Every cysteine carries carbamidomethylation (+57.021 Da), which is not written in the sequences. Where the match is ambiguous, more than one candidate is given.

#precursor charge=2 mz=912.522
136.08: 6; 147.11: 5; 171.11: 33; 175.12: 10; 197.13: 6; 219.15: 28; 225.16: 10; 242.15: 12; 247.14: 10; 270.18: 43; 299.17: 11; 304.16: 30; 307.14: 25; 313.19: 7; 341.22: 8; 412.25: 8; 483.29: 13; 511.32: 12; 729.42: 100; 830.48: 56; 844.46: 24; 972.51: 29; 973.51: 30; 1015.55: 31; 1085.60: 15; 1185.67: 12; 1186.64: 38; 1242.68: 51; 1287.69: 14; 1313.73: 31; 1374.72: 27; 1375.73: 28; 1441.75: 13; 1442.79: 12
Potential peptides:
  VAVLGAAGGIGQPLSLLCK | firm, 99%
Mods: only the fixed ones
Chemical formula: C81H142N22O23S
Monoisotopic mass: 1823.0339 Da
Share of listed intensity explained: 42%
Bond coverage: 9 of 18
Protein match: Malate dehydrogenase (MDH1, B8BQC2)
Protein positions: 36-54
Stretches of unproven order: V1-A2, L4-A6, G9-I10, G11-Q12, P13-L17
Annotated peaks:
y7	830.48
y12	1242.68
b3	270.18
b2	171.11
y13	1313.73
y9	1015.55
y2	307.14
int. LGA	242.15
y11	1185.67
b6	511.32
int. IGQ	299.17
int. AVLG	341.22
y1	147.11
Likely interfering peptide: VFGFSTTLQDPSGLLSR, 2+, precursor 912.97. Ions: y1 175.12, b2 247.14, b3 304.16, y7 729.42, y9 972.51, y10 1085.60, y11 1186.64, y12 1287.69, y13 1374.72

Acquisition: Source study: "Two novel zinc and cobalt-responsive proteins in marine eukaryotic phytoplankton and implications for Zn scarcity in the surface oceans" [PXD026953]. Experimental condition: organism: Thalassiosira pseudonana; strain: CCMP1335; material: whole cells; treatment: zinc added (no cobalt); time: log phase; medium: EDTA-buffered trace metal seawater medium. The protease here was trypsin. The instrument in this experiment was Q Exactive.